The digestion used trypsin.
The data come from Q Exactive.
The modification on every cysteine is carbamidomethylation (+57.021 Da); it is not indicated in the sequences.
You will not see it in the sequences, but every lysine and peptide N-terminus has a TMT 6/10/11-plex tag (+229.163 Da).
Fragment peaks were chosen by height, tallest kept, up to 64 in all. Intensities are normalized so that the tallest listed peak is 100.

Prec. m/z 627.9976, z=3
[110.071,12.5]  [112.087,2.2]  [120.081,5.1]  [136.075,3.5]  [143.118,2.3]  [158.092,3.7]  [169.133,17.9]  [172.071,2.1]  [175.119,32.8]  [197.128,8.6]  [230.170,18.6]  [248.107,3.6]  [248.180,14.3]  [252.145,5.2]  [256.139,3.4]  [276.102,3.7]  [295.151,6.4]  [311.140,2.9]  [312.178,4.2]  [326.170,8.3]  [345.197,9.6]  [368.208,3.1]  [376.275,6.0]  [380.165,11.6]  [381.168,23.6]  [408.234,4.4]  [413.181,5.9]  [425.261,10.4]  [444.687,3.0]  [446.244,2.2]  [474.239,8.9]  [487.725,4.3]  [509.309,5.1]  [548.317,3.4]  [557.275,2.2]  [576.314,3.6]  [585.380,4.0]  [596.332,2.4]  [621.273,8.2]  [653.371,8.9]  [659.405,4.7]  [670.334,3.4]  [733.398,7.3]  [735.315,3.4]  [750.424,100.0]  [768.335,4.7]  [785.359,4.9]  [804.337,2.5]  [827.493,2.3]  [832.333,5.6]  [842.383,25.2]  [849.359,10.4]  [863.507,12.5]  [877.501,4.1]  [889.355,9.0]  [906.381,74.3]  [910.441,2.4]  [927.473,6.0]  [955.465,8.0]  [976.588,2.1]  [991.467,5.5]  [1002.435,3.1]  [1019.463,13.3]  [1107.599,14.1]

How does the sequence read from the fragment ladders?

Given a precursor m/z of 627.9976 and a charge of 3+, the neutral mass equals 1880.971 Da.

The y-ion series, read from the C-terminus, with a start of 19.018 (water plus a proton):
y1 175.119: +156.101 = R
y2 312.178: +137.059 = H
y3 425.261: +113.083 = L/I
y5 653.371: +228.110 = possibly D + L/I, or E + V, or M + P (order not shown)
y6 750.424: +97.053 = P
y7 863.507: +113.083 = L/I
y8 976.588: +113.081 = L/I
Spacing between the final y ion and MH+: 905.39 = a gap of unknown composition

b ladder from the N-terminus, baseline proton = 1.007:
b1 345.197: +344.190 = D with the terminal +229.16
b2 474.239: +129.042 = E
b3 621.273: +147.034 = M(+15.99)
b4 735.315: +114.042 = N
b5 849.359: +114.044 = N
b6 906.381: +57.022 = G
b7 1019.463: +113.082 = L/I

Together the steps give DEM(+15.99)NNGLLP<228.110>LHR, with each open stretch written as its mass. Each L may be isoleucine.

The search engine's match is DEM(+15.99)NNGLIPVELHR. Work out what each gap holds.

228.110 Da is VE, whose residues add up to 228.111.
The peptide's calculated mass is 1880.962 Da.

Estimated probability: 0.99
Peak assignments:
  110.071 imm(H)
  112.087 imm(R-NH3)
  158.092 y1-NH3
  169.133 int. PV-CO
  172.071 int. NG
  175.119 y1
  197.128 int. PV
  230.170 tag ion
  295.151 y2-NH3
  312.178 y2
  326.170 int. PVE
  345.197 b1
  408.234 y3-NH3
  425.261 y3
  446.244 a2
  474.239 b2
  557.275 b3-CH4SO
  576.314 int. PVELH
  621.273 b3
  653.371 y5
  733.398 y6-NH3
  735.315 b4
  750.424 y6
  785.359 b5-CH4SO
  832.333 b5-NH3
  842.383 b6-CH4SO
  849.359 b5
  863.507 y7
  889.355 b6-NH3
  906.381 b6
  955.465 b7-CH4SO
  976.588 y8
  991.467 a7
  1002.435 b7-NH3
  1019.463 b7